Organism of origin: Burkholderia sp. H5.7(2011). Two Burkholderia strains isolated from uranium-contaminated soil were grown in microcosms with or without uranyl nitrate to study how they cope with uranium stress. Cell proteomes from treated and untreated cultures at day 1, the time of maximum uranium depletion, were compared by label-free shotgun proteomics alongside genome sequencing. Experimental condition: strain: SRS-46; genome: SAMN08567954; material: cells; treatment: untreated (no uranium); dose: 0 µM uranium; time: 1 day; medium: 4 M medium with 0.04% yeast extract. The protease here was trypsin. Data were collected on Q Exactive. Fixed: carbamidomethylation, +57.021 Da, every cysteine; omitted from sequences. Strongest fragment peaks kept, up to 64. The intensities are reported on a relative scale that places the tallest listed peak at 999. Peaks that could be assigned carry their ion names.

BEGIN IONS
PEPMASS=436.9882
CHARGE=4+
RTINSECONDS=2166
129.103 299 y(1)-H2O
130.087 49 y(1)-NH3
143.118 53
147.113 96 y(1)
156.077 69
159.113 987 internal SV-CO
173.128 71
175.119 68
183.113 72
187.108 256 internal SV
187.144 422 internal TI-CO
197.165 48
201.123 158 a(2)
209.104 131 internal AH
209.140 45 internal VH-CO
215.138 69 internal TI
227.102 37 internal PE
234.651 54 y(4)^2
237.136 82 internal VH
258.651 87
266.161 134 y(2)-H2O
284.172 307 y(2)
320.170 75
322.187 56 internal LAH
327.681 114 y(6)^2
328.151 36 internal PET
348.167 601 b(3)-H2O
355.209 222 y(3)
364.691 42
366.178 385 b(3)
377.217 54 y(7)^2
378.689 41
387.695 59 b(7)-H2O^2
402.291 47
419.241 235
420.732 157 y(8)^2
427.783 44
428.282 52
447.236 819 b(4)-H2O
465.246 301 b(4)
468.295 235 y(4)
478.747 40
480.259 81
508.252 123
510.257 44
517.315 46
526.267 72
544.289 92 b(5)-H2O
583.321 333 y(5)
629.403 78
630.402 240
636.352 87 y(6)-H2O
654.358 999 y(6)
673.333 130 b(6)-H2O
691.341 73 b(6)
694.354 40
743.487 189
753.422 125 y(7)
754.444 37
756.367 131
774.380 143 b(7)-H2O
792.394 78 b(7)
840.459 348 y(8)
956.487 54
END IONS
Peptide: EVHVPETISVADLAHK (confidence 99%)
Modified residues: none | Backbone bonds with an ion: 12 of 15 | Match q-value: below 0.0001